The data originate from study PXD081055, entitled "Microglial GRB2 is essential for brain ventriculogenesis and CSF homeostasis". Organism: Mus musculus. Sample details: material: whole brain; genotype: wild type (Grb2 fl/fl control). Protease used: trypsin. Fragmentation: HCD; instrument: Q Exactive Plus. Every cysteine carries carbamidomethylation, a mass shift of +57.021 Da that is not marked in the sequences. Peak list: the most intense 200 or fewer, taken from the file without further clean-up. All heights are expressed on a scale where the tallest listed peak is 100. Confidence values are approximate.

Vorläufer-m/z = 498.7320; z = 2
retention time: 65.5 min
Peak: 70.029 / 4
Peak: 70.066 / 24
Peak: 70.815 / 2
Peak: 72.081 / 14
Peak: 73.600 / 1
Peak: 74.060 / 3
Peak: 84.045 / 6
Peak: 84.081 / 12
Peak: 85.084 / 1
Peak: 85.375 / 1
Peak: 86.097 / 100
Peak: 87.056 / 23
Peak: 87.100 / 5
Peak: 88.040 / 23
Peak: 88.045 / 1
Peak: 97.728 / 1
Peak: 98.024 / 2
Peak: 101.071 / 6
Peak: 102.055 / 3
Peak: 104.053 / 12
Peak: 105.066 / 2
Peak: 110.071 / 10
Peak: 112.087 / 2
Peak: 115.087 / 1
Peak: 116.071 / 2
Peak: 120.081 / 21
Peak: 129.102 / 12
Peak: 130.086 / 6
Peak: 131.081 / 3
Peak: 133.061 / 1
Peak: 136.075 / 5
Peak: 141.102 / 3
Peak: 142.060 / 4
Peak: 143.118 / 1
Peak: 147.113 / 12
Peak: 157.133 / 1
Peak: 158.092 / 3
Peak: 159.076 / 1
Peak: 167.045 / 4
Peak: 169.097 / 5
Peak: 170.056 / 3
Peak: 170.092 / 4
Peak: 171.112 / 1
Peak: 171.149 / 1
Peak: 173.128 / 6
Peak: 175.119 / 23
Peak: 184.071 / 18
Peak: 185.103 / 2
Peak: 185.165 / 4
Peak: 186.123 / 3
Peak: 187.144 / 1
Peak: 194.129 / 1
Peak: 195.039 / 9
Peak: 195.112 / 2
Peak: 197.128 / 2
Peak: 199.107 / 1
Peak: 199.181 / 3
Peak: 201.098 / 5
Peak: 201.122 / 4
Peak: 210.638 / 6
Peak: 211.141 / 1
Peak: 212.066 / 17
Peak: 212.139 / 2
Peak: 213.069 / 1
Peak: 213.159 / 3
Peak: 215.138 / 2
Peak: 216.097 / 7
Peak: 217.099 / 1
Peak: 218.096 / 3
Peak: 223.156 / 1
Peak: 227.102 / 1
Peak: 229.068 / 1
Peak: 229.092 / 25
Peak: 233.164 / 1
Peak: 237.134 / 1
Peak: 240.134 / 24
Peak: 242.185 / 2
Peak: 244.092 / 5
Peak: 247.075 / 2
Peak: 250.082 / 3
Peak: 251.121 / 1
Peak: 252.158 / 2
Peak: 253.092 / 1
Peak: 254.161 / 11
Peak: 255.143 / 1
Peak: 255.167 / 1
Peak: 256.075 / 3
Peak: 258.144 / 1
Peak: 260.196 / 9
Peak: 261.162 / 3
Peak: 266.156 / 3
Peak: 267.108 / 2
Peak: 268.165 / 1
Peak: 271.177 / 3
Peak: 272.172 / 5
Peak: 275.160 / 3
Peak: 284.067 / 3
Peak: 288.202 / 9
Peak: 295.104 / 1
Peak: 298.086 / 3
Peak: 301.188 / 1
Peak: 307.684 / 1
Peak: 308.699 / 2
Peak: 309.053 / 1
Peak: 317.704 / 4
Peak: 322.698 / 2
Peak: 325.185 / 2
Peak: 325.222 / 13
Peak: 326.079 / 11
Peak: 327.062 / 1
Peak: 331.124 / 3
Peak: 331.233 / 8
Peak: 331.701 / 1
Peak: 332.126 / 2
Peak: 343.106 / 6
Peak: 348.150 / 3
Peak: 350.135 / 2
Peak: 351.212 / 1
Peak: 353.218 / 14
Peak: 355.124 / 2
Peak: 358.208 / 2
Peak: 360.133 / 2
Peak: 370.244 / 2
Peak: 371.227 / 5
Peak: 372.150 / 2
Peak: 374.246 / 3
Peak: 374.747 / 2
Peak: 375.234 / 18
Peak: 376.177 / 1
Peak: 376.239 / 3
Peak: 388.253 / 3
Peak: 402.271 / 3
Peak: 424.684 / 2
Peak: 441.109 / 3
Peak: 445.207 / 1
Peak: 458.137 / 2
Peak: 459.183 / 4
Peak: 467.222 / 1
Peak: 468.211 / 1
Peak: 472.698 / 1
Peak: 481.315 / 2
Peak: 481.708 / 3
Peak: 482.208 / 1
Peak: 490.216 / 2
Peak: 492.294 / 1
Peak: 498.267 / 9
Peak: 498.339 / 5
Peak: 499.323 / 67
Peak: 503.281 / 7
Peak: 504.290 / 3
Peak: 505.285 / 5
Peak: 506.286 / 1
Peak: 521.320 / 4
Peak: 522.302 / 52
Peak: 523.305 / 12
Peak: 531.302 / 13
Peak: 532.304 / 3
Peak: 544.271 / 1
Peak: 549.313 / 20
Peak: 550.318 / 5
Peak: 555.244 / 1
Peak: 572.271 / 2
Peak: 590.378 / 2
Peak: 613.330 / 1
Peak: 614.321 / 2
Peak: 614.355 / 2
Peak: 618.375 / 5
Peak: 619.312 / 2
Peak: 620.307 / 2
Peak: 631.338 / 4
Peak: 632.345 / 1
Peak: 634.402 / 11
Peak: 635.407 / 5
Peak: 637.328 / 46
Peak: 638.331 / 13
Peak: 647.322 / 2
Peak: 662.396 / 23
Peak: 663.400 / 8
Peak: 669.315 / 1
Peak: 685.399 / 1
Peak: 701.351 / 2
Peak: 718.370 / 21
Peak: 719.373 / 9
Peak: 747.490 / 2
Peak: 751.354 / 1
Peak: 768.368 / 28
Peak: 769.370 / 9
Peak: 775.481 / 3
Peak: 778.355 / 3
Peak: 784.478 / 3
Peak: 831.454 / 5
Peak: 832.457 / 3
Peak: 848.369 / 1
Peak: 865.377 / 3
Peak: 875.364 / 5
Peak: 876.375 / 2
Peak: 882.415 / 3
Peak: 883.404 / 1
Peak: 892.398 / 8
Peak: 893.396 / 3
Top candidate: NNMDFSIR
Certainty: confident
Alternative assignments: none close
Calculated monoisotopic mass: 995.4495 Da | Precursor mass error: -0.0 ppm | Precursor neutral mass: 995.449 Da
Peak labels:
m/z 86.097: imm L/I
m/z 522.302: y4
m/z 637.328: y5
m/z 768.368: y6
m/z 229.092: b2
m/z 87.056: a1
m/z 175.119: y1
m/z 88.040: imm D
m/z 120.081: imm F
m/z 375.234: y3
m/z 212.066: b2-NH3
m/z 638.331: y5 iso1
m/z 523.305: y4 iso1
m/z 104.053: imm M
m/z 769.370: y6 iso1
m/z 288.202: y2
m/z 343.106: b3-NH3
m/z 173.128: SI-CO internal
m/z 201.098: a2
m/z 87.100: imm L/I iso1
m/z 201.122: SI internal
m/z 865.377: y7-NH3
m/z 158.092: y1-NH3
m/z 504.290: y4-H2O
m/z 271.177: y2-NH3
m/z 882.415: y7
m/z 376.239: y3 iso1
m/z 620.307: y5-NH3
m/z 358.208: y3-NH3
m/z 360.133: b3
m/z 619.312: y5-H2O
m/z 112.087: imm R-NH3
m/z 350.135: DFS internal
m/z 458.137: b4-NH3
m/z 332.126: DFS-H2O internal
m/z 247.075: MD internal
m/z 490.216: precursor-NH3++
m/z 213.069: b2-NH3 iso1
m/z 376.177: y6-NH3++